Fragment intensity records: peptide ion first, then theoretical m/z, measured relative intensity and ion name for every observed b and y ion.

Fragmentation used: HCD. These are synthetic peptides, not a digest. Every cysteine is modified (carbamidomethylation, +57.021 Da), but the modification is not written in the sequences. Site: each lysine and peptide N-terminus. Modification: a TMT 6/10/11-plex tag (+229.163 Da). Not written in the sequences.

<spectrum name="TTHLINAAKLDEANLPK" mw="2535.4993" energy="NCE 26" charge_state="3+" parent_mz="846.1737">
<mzs>473.3285 818.9930 900.5352 1032.5963</mzs>
<intensities>67 100 33 33</intensities>
<assignment>"y2" "b11++" "y6" "b15++"</assignment>
</spectrum>

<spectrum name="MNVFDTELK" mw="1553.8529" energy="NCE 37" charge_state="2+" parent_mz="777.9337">
<mzs>361.2107 376.2757 475.2536 489.3598 574.3220 618.4024 719.4501 721.3904 834.4770 836.4174 937.4651 981.5454 1066.5077 1080.6139 1179.5917 1194.6567</mzs>
<intensities>58 74 100 56 56 20 80 26 30 97 18 40 41 13 15 19</intensities>
<assignment>"b1" "y1" "b2" "y2" "b3" "y3" "y4" "b4" "y5" "b5" "b6" "y6" "b7" "y7" "b8" "y8"</assignment>
</spectrum>

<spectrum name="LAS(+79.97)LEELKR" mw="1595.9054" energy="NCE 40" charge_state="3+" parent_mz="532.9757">
<mzs>175.1190 266.6920 323.2341 343.2543 387.7554 414.2914 452.2767 508.8187 532.3768 645.4609</mzs>
<intensities>80 9 73 40 100 28 9 47 36 4</intensities>
<assignment>"y1" "y2++" "y3++" "b1" "y4++" "b2" "y5++" "y6++" "y2" "y3"</assignment>
</spectrum>